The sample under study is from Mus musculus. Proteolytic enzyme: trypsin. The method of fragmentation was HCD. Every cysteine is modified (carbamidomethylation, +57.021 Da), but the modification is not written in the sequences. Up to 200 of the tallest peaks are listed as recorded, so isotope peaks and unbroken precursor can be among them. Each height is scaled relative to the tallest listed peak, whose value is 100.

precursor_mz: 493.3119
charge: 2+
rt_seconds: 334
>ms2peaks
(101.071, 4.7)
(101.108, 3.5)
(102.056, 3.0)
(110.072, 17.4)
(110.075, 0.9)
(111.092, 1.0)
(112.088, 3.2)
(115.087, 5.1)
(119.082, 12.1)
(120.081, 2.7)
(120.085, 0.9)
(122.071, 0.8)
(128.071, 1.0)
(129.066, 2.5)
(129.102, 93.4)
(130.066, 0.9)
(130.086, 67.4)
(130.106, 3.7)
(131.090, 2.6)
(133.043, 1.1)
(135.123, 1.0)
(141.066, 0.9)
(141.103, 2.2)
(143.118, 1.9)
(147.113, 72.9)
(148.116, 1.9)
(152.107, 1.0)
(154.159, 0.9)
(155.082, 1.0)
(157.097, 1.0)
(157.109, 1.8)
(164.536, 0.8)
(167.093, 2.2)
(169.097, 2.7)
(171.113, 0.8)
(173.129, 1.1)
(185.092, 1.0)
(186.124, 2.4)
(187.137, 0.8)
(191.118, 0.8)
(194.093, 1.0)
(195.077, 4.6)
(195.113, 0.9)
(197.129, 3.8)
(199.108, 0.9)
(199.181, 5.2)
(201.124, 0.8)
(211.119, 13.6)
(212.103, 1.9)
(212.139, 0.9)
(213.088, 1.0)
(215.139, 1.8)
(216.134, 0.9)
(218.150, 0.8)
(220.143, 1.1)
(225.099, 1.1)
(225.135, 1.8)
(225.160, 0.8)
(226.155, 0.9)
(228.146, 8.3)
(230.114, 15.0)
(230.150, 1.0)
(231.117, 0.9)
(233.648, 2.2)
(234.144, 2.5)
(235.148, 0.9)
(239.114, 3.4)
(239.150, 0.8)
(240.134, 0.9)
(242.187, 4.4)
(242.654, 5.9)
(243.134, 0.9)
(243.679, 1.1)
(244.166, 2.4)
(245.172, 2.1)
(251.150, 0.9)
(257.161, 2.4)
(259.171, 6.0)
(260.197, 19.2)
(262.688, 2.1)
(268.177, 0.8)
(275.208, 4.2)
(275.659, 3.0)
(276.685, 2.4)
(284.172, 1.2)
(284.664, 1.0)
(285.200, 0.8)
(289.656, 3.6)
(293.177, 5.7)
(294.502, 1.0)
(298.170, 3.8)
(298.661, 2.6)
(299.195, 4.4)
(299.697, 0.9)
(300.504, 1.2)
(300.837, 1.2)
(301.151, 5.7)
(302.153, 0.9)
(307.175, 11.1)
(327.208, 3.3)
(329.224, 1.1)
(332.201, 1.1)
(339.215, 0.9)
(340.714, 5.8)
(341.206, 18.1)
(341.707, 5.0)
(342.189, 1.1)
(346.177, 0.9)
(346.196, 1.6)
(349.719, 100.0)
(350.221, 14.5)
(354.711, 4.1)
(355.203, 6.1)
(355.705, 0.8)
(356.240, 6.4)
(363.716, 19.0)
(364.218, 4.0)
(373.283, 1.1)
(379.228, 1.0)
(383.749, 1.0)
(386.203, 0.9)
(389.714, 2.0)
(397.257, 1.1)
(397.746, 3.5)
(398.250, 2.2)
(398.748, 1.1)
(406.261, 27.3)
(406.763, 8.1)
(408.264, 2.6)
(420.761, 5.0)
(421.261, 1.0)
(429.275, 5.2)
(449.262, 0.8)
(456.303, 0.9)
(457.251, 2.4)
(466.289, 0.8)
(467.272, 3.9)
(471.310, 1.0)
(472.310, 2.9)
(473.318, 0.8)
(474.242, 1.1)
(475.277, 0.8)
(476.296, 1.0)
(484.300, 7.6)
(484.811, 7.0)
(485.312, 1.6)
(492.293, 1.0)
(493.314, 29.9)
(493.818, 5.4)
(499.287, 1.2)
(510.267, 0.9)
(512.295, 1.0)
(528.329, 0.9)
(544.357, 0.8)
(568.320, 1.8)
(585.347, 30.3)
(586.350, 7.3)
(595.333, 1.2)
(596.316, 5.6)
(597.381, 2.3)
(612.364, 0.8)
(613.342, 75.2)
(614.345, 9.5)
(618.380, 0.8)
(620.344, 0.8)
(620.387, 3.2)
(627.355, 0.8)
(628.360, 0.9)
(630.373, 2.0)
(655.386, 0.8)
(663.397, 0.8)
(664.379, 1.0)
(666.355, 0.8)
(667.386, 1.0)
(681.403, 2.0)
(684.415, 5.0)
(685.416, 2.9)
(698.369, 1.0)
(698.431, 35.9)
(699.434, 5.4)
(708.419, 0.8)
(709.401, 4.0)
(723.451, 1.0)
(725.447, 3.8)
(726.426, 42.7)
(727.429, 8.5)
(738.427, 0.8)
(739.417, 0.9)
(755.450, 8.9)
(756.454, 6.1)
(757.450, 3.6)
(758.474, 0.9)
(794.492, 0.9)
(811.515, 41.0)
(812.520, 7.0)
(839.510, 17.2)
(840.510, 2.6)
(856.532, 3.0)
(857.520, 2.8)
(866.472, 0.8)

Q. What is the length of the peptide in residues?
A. Its length is 8 residues.

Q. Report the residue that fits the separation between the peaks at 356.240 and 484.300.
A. Subtraction gives 128.060, which matches the residue mass of glutamine (Q) (128.059).

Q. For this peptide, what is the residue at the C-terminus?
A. Lysine, i.e. K.

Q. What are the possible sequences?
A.
1) ARKQEIIK | confident

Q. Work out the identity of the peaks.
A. y1 (147.113); y2 (260.197); y3 (373.283); y6 (758.474); b2 (228.146); b3 (356.240); b4 (484.300); b4^2 (242.654); b5 (613.342); b5^2 (307.175); b6 (726.426); b6^2 (363.716); b7 (839.510); y1-18 (129.102); y1-17 (130.086); y2-18 (242.187); b2-17 (211.119); b3-17 (339.215); b4-18 (466.289); b4-17 (467.272); b4-18^2 (233.648); b5-18 (595.333); b5-17 (596.316); b5-18^2 (298.170); b5-17^2 (298.661); b6-18 (708.419); b6-17 (709.401); b6-18^2 (354.711); b6-17^2 (355.203); a4 (456.303); a5 (585.347); a6 (698.431); a7 (811.515); parent^2 (493.314); int. EI-28 (215.139); int. EI (243.134); int. KQ (257.161); int. KQE (386.203); int. KQEI (499.287); Q immonium (101.071); K immonium (101.108); E immonium (102.056); R-17 immonium (112.088); y1-18 isotope (130.106); y1-17 isotope (131.090); y1 isotope (148.116); b6-17^2 isotope (355.705); b6^2 isotope (364.218); parent^2 isotope (493.818); a5 isotope (586.350); b5 isotope (614.345); a6 isotope (699.434); b6 isotope (727.429); a7 isotope (812.520); b7 isotope (840.510)

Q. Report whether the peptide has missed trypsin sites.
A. 2 missed, following R2 and K3.

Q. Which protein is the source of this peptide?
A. Calcium/calmodulin-dependent protein kinase type II subunit beta (Camk2b, P28652), residues 409 to 416; number of other genes with the same peptide: 1.

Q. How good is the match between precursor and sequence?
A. m/z (calc) = 493.3113; error = +1.2 ppm.

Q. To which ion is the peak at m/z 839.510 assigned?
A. That's b7 at m/z 839.510, in other words the first 7 residues (ARKQEII), charge 1+.